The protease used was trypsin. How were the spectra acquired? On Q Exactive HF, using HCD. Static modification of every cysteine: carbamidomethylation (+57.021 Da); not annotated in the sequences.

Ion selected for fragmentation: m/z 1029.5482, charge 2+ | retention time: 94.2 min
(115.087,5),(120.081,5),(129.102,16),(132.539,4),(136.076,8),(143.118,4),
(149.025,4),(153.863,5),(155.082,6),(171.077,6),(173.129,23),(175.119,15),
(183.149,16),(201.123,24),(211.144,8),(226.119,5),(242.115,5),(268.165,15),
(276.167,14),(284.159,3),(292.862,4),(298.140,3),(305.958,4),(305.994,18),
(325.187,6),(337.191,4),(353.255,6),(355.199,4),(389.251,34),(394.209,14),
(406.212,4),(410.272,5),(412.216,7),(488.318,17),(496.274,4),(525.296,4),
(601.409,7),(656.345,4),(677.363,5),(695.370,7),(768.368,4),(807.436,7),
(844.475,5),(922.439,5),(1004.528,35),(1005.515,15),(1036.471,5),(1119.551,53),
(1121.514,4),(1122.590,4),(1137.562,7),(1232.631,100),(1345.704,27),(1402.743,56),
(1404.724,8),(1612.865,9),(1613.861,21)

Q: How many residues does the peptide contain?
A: 19 amino acid residues.

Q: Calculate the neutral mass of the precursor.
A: The calculation (m/z − 1.00728) × 2 returns 2057.082 Da.

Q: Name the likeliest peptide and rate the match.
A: SLTSGPLGIIDCNELVLTR
P(correct): 0.99
Other contenders: -

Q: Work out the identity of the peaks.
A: 175.119 y1 +R | 276.167 y2 +T | 389.251 y3 +L | 488.318 y4 +V | 601.409 y5 +L | 844.475 y7 +NE | 1004.528 y8 +C | 1119.551 y9 +D | 1232.631 y10 +I | 1345.704 y11 +I | 1402.743 y12 +G | 1612.865 y14 +PL | 201.123 b2 +SL | 284.159 b3-H2O | 695.370 b8-H2O | 173.129 a2 | 155.082 int GP | 183.149 int PL-CO | 211.144 int PL | 242.115 int SGP | 268.165 int GPL | 325.187 int GPLG | 355.199 int SGPL

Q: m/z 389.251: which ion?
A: The m/z 389.251 peak is y3, meaning the last 3 residues (LTR), charge 1+.

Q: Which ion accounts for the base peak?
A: m/z 1232.631 corresponds to y10, i.e. the last 10 residues (IDCNELVLTR), charge 1+.